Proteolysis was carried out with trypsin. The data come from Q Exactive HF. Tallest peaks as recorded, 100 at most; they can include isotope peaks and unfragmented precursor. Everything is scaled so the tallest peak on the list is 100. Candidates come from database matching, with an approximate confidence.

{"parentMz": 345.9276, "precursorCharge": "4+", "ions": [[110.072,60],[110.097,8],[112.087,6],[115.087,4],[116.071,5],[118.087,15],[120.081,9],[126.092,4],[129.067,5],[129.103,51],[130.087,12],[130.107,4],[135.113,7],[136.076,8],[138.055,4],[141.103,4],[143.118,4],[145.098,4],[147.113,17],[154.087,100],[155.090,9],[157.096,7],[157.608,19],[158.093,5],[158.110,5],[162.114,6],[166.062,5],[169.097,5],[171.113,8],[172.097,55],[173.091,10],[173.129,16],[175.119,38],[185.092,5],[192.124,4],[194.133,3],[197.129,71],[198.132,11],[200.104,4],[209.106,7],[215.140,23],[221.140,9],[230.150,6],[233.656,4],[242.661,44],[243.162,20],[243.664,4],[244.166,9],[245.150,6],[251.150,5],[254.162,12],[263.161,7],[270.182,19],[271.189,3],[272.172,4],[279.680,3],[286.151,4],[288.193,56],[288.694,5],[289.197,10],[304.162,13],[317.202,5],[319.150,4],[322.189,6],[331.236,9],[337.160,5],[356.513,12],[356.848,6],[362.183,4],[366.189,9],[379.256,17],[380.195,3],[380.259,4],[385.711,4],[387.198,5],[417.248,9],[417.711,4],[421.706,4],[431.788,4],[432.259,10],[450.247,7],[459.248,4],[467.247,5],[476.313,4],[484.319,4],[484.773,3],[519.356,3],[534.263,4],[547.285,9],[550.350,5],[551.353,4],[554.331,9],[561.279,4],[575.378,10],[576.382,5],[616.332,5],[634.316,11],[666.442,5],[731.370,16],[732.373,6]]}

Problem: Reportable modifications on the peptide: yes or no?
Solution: No.

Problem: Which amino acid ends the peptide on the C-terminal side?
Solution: Arginine, i.e. R.

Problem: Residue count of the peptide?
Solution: Peptide length = 12 residues.

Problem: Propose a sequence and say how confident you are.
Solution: AEIHAQPSDKER - secure

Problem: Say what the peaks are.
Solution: 110.072 (imm H), 112.087 (imm R-NH3), 158.093 (y(1)-NH3), 173.091 (a(2)), 175.119 (y(1)), 286.151 (y(2)-H2O), 304.162 (y(2)), 322.189 (internal IHA), 337.160 (internal HAQ), 356.513 (y(9)^3), 356.848 (y(9)^3 M+1), 362.183 (internal EIH-H2O), 366.189 (y(6)^2), 380.195 (internal EIH), 417.711 (b(8)^2), 421.706 (y(7)-NH3^2), 432.259 (y(3)), 450.247 (internal IHAQ), 534.263 (y(9)^2), 547.285 (y(4)), 634.316 (y(5)), 731.370 (y(6)), 732.373 (y(6) M+1)